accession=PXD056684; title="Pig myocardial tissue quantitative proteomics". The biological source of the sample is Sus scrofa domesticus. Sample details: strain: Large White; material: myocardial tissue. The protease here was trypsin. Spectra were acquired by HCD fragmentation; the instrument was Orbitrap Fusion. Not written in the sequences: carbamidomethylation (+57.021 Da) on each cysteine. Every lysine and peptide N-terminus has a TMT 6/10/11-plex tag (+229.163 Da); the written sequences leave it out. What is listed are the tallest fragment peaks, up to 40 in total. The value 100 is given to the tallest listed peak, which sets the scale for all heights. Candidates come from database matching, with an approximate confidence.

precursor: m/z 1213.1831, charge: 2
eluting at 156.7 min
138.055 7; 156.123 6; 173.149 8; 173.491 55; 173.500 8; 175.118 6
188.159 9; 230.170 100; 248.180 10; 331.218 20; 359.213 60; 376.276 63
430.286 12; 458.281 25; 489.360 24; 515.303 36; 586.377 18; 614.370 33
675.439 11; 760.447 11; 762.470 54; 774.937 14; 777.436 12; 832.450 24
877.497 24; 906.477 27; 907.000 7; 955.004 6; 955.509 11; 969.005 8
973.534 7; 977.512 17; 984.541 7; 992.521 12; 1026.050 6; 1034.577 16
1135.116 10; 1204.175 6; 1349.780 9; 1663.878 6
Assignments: 230.170 -> whole tag; 331.218 -> a1; 359.213 -> b1; 376.276 -> y1; 430.286 -> a2; 458.281 -> b2; 489.360 -> y2; 515.303 -> b3; 586.377 -> a4; 614.370 -> b4; 675.439 -> y3; 760.447 -> y9²⁺; 762.470 -> y4; 774.937 -> b10²⁺; 777.436 -> b5; 832.450 -> b11²⁺; 877.497 -> y5; 906.477 -> b6; 969.005 -> b13²⁺; 977.512 -> b7; 984.541 -> y13²⁺; 992.521 -> y6; 1204.175 -> precursor-H2O²⁺; 1349.780 -> y7; 1663.878 -> b11
Suggested sequence: EVGVYEAVKDDSWLK
How sure: 99%
Alternatives: none
Modifications: only the fixed ones | Molecular formula: C103[13C]12H180N21[15N]3O32 | Matched intensity: 79% | Cleavages seen: 14 of 14 | Measured neutral mass: 2424.352 Da